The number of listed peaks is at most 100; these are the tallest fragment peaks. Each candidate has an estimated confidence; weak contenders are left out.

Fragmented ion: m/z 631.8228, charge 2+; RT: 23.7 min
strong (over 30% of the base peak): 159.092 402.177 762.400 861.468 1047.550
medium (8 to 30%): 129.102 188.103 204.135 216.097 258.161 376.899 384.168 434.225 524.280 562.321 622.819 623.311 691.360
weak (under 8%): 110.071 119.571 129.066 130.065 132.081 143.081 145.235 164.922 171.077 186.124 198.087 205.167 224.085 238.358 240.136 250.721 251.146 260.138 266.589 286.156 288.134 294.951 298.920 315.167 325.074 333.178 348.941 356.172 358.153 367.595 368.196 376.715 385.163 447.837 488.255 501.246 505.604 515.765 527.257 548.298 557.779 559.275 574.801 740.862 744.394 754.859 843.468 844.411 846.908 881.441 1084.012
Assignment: NTWVAEKTEGK
P(correct): 0.99
Other candidates: none
Chemical formula: C55H87N15O19
Intensity explained: 81%
Protein: Serpin B6 (SERPINB6, P35237)
Species: Homo sapiens
Observed mass: 1261.631 Da
Residues the ladder does not order: G10-K11
Fragment annotation: 204.135: y2+ | 333.178: y3+ | 434.225: y4+ | 562.321: y5+ | 691.360: y6+ | 762.400: y7+ | 861.468: y8+ | 1047.550: y9+ | 524.280: y9++ | 574.801: y10++ | 216.097: b2+ | 402.177: b3+ | 501.246: b4+ | 129.102: y1-H2O+ | 186.124: y2-H2O+ | 315.167: y3-H2O+ | 744.394: y7-H2O+ | 515.765: y9-NH3++ | 198.087: b2-H2O+ | 384.168: b3-H2O+ | 188.103: a2+ | 622.819: precursor-H2O++ | 623.311: precursor-NH3++ | 258.161: internal WV-CO | 260.138: internal TW-CO | 286.156: internal WV | 288.134: internal TW | 159.092: immonium W

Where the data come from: The sample derives from Homo sapiens. The spectra were recorded with HCD fragmentation.